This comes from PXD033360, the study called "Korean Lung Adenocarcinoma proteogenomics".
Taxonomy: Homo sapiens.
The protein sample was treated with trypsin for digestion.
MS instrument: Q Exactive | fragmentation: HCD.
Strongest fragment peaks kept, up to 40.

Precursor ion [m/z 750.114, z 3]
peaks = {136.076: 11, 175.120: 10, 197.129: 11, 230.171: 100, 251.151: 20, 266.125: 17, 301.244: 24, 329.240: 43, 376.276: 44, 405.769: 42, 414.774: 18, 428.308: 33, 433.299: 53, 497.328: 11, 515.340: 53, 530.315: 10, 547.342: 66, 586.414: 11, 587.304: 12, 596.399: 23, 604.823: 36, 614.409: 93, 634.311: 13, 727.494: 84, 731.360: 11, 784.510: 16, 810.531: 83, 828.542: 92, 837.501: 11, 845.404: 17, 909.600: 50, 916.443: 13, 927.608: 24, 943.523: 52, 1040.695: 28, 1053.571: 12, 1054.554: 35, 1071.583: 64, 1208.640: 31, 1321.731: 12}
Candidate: [+229.1629]-VVSVLTVLHQD[-18.0106]WLNGK[+229.1629] [good]
Mods: a TMT 6/10/11-plex tag on the N-terminus, dehydration on D11 and a TMT 6/10/11-plex tag on K16
Chemical formula: C99[13C]8H172N24[15N]2O26
Monoisotopic mass: 2247.3145 Da
Intensity explained: 87%
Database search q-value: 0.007
Measured neutral mass: 2247.320 Da
Residues whose order the peaks leave open: D11-L13
Peaks accounted for: 230.171 [tag ion]; 251.151 [int LH]; 266.125 [int HQ]; 301.244 [a1]; 329.240 [b1]; 376.276 [y1]; 428.308 [b2]; 433.299 [y2]; 497.328 [b3-H2O]; 515.340 [b3]; 530.315 [y3-NH3]; 547.342 [y3]; 586.414 [a4]; 596.399 [b4-H2O]; 604.823 [y8 2+]; 614.409 [b4]; 727.494 [b5]; 810.531 [b6-H2O]; 828.542 [b6]; 909.600 [b7-H2O]; 927.608 [b7]; 943.523 [y6]; 1040.695 [b8]; 1053.571 [y7-H2O]; 1054.554 [y7-NH3]; 1071.583 [y7]; 1208.640 [y8]; 1321.731 [y9]